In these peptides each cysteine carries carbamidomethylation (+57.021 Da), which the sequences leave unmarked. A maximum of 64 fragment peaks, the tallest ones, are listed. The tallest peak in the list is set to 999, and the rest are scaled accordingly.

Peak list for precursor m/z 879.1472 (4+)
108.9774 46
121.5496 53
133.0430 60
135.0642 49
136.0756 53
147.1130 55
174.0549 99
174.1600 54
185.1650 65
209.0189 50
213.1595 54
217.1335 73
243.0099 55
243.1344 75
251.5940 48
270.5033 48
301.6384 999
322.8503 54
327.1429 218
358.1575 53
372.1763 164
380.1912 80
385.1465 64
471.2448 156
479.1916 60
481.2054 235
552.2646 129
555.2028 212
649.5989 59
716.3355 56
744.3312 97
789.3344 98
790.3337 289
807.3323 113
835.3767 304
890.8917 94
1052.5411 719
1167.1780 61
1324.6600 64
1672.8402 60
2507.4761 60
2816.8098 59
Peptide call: IEEVIQPDQM[Oxidation]EESQDELCSGQPFDAFTNIK
Confidence in the match: 60%
Measured neutral mass: 3512.560 Da
Ions assigned: {"y1": 147.1130, "y12": 1324.6600, "b2": 243.1344, "b3": 372.1763, "b4": 471.2448, "b9": 1052.5411, "int. FDAF": 481.2054, "imm(C(cam))": 133.0430}

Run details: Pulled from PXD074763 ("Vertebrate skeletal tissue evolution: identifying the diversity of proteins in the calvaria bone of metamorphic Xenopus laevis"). The sample originates from Xenopus laevis. Sample details: material: calvaria bone (frontoparietal); time: stage NF60 (metamorphic tadpole). Protease used: trypsin. Acquired on Q Exactive HF-X. The software merged each recognised isotope cluster into one peak at charge 1.